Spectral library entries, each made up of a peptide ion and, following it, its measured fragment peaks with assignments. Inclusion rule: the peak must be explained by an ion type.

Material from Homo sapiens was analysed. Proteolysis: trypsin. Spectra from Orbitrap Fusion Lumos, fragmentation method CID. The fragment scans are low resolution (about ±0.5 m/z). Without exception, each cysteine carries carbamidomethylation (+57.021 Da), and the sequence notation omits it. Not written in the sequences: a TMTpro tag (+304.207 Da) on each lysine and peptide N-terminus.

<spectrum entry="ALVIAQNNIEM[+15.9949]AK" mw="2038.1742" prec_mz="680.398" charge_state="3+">
<mzs>399.76 451.33 452.30 456.42 513.38 522.30 621.49 634.36 652.37 669.50 674.51 701.53 759.49 772.67 795.03 798.52 900.67 911.47 1014.59 1241.77</mzs>
<intensities>9 70 14 5 10 33 100 8 5 41 18 16 33 8 41 44 16 6 8 11</intensities>
<annotation>"y4++" "y1" "y1 13C" "y5++" "y6++" "y2" "b9++" "y8++" "y3-NH3" "y3" "precursor-H2O+++" "b4" "b11++" "b5" "b12++" "y4" "b6" "y5" "b7" "b9"</annotation>
</spectrum>
Confidence: confident, 99%

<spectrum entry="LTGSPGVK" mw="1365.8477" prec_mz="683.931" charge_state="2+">
<mzs>390.44 418.38 451.41 519.37 548.28 576.35 607.33 645.51 663.45 675.05 704.51 791.39 817.39 848.48 916.61 949.56 950.55</mzs>
<intensities>9 40 43 19 5 14 6 8 64 100 80 9 6 21 30 51 5</intensities>
<annotation>"a1" "b1" "y1" "b2" "a3" "b3" "y3" "b4-H2O" "b4" "precursor-H2O++" "y4" "y5" "b6" "y6" "b7" "y7" "y7 13C"</annotation>
</spectrum>
Confidence: confident, 99%

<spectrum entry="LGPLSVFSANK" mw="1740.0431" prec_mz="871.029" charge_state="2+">
<mzs>390.22 418.22 451.38 475.36 565.22 636.41 685.42 723.44 862.16 969.61 1018.59 1056.45 1105.66 1290.72 1291.74 1323.72 1324.76</mzs>
<intensities>11 31 33 18 27 17 23 29 100 14 19 14 11 25 9 60 17</intensities>
<annotation>"a1" "b1" "y1" "b2" "y2" "y3" "b4" "y4" "precursor-H2O++" "y6" "b7" "y7" "b8" "b10" "b10 13C" "y10" "y10 13C"</annotation>
</spectrum>
Confidence: confident, 99%

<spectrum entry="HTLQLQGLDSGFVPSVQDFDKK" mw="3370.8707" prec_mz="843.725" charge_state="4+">
<mzs>451.45 452.48 513.50 542.09 598.71 656.45 699.63 728.25 801.76 826.02 836.62 886.24 959.51 988.38 1031.79 1089.03</mzs>
<intensities>48 9 7 12 8 32 13 18 33 14 100 18 9 18 14 9</intensities>
<annotation>"y1" "y1 13C" "b6++" "b7++" "b8++" "b3" "b10++" "b11++" "b12++" "y17+++" "y9++" "y10++" "y11++" "y12++" "y13++" "y14++"</annotation>
</spectrum>
Confidence: confident, 99%